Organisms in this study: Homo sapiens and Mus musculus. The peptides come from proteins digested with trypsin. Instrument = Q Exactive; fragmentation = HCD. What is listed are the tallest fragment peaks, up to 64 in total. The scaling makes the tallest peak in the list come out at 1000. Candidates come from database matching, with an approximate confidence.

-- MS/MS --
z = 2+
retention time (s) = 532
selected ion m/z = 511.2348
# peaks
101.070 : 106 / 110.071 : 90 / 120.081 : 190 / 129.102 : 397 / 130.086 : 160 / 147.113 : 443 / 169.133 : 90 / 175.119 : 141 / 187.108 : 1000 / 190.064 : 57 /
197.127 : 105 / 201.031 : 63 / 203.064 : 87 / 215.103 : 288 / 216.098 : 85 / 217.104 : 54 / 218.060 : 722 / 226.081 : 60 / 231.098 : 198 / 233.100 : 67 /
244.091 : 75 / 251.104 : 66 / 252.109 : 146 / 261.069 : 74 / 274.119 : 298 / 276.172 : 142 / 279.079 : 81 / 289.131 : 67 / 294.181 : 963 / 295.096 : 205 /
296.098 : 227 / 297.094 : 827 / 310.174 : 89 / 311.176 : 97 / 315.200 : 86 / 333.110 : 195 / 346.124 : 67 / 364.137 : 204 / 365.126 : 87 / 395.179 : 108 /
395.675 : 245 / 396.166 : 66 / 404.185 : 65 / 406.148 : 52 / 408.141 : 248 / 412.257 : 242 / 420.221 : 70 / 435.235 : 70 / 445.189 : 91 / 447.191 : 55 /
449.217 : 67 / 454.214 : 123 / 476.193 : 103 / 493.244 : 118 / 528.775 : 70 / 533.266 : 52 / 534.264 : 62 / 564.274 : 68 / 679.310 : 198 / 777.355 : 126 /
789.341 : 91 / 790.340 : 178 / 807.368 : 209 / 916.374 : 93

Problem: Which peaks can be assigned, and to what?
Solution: 147.113 (y1 +K), 435.235 (y3 +C[Carbamidomethyl]K), 564.274 (y4 +E), 679.310 (y5 +D), 807.368 (y6 +Q), 404.185 (y6++), 215.103 (b2 +DV), 129.102 (y1-H2O), 130.086 (y1-NH3), 789.341 (y6-H2O), 790.340 (y6-NH3), 395.179 (y6-H2O++), 395.675 (y6-NH3++), 187.108 (a2), 101.070 (immonium Q)

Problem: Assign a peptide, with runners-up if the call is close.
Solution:
1) DVQDEC[Carbamidomethyl]KK, probability 0.99

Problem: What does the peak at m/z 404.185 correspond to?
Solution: For m/z 404.185, the assignment is y6++: the last 6 residues (QDECKK), charge 2+.

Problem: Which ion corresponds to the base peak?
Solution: The signal at m/z 187.108 corresponds to a2, namely the first 2 residues (DV), charge 1+, minus CO.

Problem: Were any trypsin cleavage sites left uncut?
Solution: The missed-cleavage count is 1, with no cut after K7.